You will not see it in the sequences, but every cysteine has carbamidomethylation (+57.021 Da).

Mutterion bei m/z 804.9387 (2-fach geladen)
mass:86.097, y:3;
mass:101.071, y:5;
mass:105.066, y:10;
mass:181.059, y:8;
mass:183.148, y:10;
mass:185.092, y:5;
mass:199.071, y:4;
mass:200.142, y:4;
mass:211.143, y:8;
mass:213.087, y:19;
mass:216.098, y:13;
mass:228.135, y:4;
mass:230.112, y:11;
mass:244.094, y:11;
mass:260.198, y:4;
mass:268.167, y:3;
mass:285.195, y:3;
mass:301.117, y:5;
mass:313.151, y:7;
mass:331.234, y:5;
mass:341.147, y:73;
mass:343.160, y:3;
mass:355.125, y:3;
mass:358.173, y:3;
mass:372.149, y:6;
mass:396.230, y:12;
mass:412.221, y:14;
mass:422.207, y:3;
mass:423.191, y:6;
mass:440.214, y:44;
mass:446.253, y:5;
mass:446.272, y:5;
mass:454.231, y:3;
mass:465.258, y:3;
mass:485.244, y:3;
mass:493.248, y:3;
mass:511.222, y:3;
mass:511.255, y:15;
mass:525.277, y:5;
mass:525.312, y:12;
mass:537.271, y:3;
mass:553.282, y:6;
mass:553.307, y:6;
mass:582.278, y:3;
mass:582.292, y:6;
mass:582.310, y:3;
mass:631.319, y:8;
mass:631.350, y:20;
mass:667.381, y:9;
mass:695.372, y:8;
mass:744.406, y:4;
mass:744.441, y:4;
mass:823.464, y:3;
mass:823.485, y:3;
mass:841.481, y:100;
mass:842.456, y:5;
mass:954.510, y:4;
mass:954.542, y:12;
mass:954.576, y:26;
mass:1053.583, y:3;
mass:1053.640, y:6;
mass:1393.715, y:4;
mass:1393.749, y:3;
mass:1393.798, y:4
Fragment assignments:
260.198  y2
331.234  y3
446.253  y4
631.350  y6
744.441  y7
841.481  y8
954.576  y9
1053.640  y10
1393.749  y13
216.098  b2
313.151  b3
823.464  y8-H2O
199.071  b2-NH3
268.167  PIG internal
301.117  GQD internal
341.147  QPD internal
343.160  DQV internal
372.149  GQDA internal
396.230  PIGQ internal
440.214  PDQV internal
511.255  PIGQD internal
553.307  PDQVL internal
582.292  PIGQDA internal
86.097  Imm-L/I
101.071  Imm-Q
Best candidate: SQPDQVLPIGQDALK
Probability correct: 99%
Modifications: none; Mass error: +6.8 ppm; Share of listed intensity explained: 61%; Cleavages seen: 10 of 14; Protein: DAN domain family member 5 (dand5, Q800X4); Taxon: Xenopus laevis; Measured neutral mass: 1607.863 Da

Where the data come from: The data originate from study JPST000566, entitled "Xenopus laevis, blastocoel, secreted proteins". Biological source: Xenopus laevis. Cleaved with trypsin.